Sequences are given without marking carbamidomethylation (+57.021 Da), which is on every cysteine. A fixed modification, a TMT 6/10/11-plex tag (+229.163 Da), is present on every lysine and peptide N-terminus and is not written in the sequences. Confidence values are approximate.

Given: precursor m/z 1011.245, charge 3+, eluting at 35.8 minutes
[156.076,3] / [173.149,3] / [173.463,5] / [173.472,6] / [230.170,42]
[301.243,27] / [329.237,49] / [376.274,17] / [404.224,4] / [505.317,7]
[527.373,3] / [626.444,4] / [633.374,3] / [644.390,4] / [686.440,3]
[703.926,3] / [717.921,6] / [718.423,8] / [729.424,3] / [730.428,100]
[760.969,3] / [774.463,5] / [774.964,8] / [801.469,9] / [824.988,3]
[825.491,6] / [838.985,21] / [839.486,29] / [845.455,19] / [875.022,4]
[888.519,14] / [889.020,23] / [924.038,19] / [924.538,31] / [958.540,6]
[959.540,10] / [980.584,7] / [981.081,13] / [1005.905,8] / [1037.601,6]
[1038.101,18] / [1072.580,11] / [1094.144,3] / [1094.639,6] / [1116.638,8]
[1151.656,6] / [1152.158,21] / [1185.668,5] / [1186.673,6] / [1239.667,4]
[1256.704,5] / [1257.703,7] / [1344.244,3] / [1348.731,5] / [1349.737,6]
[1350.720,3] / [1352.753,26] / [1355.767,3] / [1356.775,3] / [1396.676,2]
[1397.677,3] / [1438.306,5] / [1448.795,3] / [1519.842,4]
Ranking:
  VPFLDKEFLEVALNIDPQEK, firm, 99%
Modified residues: only the fixed ones; Elemental formula: C133[13C]12H230N27[15N]3O39; Calculated mass: 3030.7250 Da; Bond coverage: 16 of 19; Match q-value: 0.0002; Taxon: Chaetomium thermophilum; Neutral mass: 3030.713 Da; Residues the ladder does not order: P2-L4, K6-E7
Peak labels: 230.170 (intact tag) | 301.243 (a1) | 329.237 (b1) | 376.274 (y1) | 505.317 (y2) | 633.374 (y3) | 644.390 (b7^2) | 686.440 (b4) | 717.921 (b8^2) | 718.423 (b8^2 isotope) | 730.428 (y4) | 774.463 (b9^2) | 774.964 (b9^2 isotope) | 801.469 (b5) | 838.985 (b10^2) | 839.486 (b10^2 isotope) | 845.455 (y5) | 888.519 (b11^2) | 889.020 (b11^2 isotope) | 924.038 (b12^2) | 924.538 (b12^2 isotope) | 958.540 (y6) | 959.540 (PFLDKE internal) | 980.584 (b13^2) | 981.081 (b13^2 isotope) | 1037.601 (b14^2) | 1072.580 (y7) | 1094.144 (b15^2) | 1094.639 (b15^2 isotope) | 1151.656 (b16^2) | 1185.668 (y8) | 1186.673 (y8 isotope) | 1239.667 (y9-17) | 1256.704 (y9) | 1257.703 (y9 isotope) | 1355.767 (y10) | 1356.775 (y10 isotope)

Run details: Organism(s): Thermochaetoides thermophila. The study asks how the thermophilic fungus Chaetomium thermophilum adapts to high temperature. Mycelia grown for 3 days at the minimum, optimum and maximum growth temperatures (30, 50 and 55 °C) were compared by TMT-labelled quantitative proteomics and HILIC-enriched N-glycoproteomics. Experimental condition: strain: CGMCC 3.17990; material: mycelium; medium: CCM medium; time: 3 days growth; temperature: 30, 50 and 55 °C mixed in one TMT set; fraction: 9. Proteins were subjected to digestion with trypsin. Acquisition details: instrument Q Exactive Plus, fragmentation HCD.